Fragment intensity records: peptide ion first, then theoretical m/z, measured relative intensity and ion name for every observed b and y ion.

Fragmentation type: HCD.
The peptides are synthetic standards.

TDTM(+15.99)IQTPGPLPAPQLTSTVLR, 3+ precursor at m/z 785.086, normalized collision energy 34
BEGIN PEAKS
[175.119, 39] <y1>
[217.082, 13] <b2>
[288.203, 8] <y2>
[465.165, 13] <b4>
[507.801, 35] <y9++>
[575.351, 12] <y5>
[578.249, 10] <b5>
[591.846, 13] <y11++>
[676.399, 41] <y6>
[706.308, 9] <b6>
[789.483, 48] <y7>
[807.355, 10] <b7>
[917.541, 27] <y8>
[961.430, 11] <b9>
[1014.594, 88] <y9>
[1085.631, 18] <y10>
[1182.684, 100] <y11>
END PEAKS

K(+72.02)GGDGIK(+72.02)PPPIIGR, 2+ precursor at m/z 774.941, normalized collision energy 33
BEGIN PEAKS
[175.119, 3] <y1>
[232.140, 4] <y2>
[258.145, 4] <b2>
[315.166, 6] <b3>
[345.224, 3] <y3>
[375.237, 2] <y7++>
[430.193, 9] <b4>
[458.309, 1] <y4>
[475.295, 1] <y8++>
[487.215, 4] <b5>
[555.361, 4] <y5>
[600.299, 7] <b6>
[652.414, 11] <y6>
[749.467, 100] <y7>
[800.415, 4] <b7>
[897.468, 1] <b8>
[949.583, 30] <y8>
[994.520, 1] <b9>
[1062.667, 4] <y9>
[1119.688, 10] <y10>
[1234.715, 1] <y11>
[1291.737, 3] <y12>
[1348.758, 4] <y13>
END PEAKS

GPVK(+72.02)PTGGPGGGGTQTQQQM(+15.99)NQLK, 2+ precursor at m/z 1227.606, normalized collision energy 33
BEGIN PEAKS
[147.113, 7] <y1>
[155.081, 65] <b2>
[254.150, 54] <b3>
[260.197, 18] <y2>
[388.255, 9] <y3>
[454.266, 100] <b4>
[502.298, 19] <y4>
[551.319, 7] <b5>
[649.334, 28] <y5>
[709.388, 14] <b7>
[766.409, 12] <b8>
[777.392, 17] <y6>
[844.905, 17] <y16++>
[901.926, 7] <y18++>
[905.451, 18] <y7>
[1000.976, 31] <y20++>
[1033.510, 12] <y8>
[1034.526, 17] <b12>
[1101.034, 11] <y21++>
[1134.557, 18] <y9>
[1420.685, 17] <y12>
[1421.702, 8] <b16>
[1477.706, 8] <y13>
[1534.728, 9] <y14>
[1591.749, 7] <y15>
[1688.802, 13] <y16>
[1802.845, 14] <y18>
END PEAKS

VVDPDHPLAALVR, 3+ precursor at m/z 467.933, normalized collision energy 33
BEGIN PEAKS
[175.119, 16] <y1>
[199.144, 8] <b2>
[274.187, 1] <y2>
[314.171, 4] <b3>
[370.245, 6] <y7++>
[387.271, 1] <y3>
[438.774, 14] <y8++>
[458.309, 4] <y4>
[496.288, 3] <y9++>
[529.346, 10] <y5>
[544.814, 19] <y10++>
[602.328, 6] <y11++>
[642.430, 10] <y6>
[739.482, 100] <y7>
[876.541, 9] <y8>
[991.568, 3] <y9>
END PEAKS

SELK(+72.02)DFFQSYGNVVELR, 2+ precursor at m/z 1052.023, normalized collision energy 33
BEGIN PEAKS
[175.119, 100] <y1>
[217.082, 62] <b2>
[288.203, 50] <y2>
[330.166, 17] <b3>
[417.246, 30] <y3>
[516.314, 22] <y4>
[530.282, 13] <b4>
[645.309, 14] <b5>
[786.447, 23] <y7>
[1036.542, 39] <y9>
[1164.601, 26] <y10>
[1311.669, 21] <y11>
END PEAKS

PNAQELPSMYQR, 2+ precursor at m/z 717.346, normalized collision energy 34
BEGIN PEAKS
[175.119, 8] <y1>
[212.103, 40] <b2>
[283.140, 26] <b3>
[303.178, 3] <y2>
[391.187, 2] <y6++>
[411.199, 9] <b4>
[447.729, 1] <y7++>
[466.241, 4] <y3>
[512.250, 2] <y8++>
[540.241, 10] <b5>
[597.281, 2] <y4>
[653.325, 3] <b6>
[684.313, 6] <y5>
[781.366, 100] <y6>
[894.450, 35] <y7>
[1023.493, 34] <y8>
[1151.551, 21] <y9>
[1222.589, 33] <y10>
[1336.631, 13] <y11>
END PEAKS

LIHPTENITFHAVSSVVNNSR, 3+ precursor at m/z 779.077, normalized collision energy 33
BEGIN PEAKS
[175.119, 23] <y1>
[227.175, 5] <b2>
[364.234, 96] <b3>
[490.237, 5] <y4>
[585.305, 14] <y11++>
[589.305, 15] <y5>
[652.343, 14] <b11++>
[687.862, 9] <b12++>
[688.374, 15] <y6>
[709.363, 7] <y13++>
[737.396, 6] <b13++>
[775.406, 27] <y7>
[805.420, 7] <b7>
[822.926, 5] <y15++>
[862.438, 91] <y8>
[887.448, 6] <y16++>
[918.504, 7] <b8>
[937.971, 16] <y17++>
[961.506, 80] <y9>
[986.498, 100] <y18++>
[1019.552, 6] <b9>
[1032.543, 85] <y10>
[1055.027, 6] <y19++>
[1166.620, 16] <b10>
[1169.602, 53] <y11>
[1316.671, 25] <y12>
[1417.718, 28] <y13>
END PEAKS

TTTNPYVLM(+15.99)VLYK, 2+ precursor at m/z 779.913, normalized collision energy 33
BEGIN PEAKS
[147.113, 18] <y1>
[203.103, 48] <b2>
[304.150, 3] <b3>
[310.176, 28] <y2>
[418.193, 9] <b4>
[423.260, 18] <y3>
[515.246, 2] <b5>
[522.329, 18] <y4>
[571.320, 46] <y9++>
[669.364, 19] <y5>
[777.378, 1] <b7>
[782.448, 54] <y6>
[881.516, 41] <y7>
[1037.497, 2] <b9>
[1044.580, 31] <y8>
[1141.633, 100] <y9>
[1255.676, 11] <y10>
[1356.723, 6] <y11>
END PEAKS

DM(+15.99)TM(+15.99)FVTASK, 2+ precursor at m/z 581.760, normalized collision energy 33
BEGIN PEAKS
[147.113, 75] <y1>
[234.145, 63] <y2>
[263.070, 71] <b2>
[305.182, 42] <y3>
[364.117, 18] <b3>
[406.230, 100] <y4>
[505.298, 46] <y5>
[511.153, 9] <b4>
[524.246, 4] <y9++>
[652.366, 97] <y6>
[658.221, 7] <b5>
[799.402, 48] <y7>
[900.450, 63] <y8>
END PEAKS